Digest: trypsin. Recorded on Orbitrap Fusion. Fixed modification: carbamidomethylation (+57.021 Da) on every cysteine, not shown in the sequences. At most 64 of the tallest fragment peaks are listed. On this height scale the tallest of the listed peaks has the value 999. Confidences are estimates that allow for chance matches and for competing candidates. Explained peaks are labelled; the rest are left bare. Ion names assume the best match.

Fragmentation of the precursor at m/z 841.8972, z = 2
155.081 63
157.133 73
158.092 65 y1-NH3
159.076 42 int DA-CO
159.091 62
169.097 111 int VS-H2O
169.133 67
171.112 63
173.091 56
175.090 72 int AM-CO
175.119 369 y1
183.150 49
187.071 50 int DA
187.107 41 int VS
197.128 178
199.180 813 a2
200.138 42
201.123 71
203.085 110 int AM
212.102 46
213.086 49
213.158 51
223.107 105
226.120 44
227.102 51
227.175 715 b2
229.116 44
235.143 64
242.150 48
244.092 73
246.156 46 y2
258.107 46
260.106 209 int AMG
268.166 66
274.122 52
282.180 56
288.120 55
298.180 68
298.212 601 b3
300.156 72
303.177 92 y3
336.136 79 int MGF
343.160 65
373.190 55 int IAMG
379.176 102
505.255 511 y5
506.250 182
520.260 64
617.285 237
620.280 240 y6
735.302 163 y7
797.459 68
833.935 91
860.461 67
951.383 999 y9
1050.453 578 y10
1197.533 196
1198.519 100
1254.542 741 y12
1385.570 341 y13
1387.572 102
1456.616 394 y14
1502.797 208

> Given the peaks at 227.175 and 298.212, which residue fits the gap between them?
A gap of 71.037 fits alanine (A), residue mass 71.037.

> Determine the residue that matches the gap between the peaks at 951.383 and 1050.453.
The interval measures 99.070 and matches valine (V), residue mass 99.068.

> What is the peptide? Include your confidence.
LIAMGFVSEDDAMGAR
Certainty: 99%

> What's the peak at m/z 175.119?
The annotation at m/z 175.119 is y1, which stands for the last residue (R), charge 1+.

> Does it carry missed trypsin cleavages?
None were missed.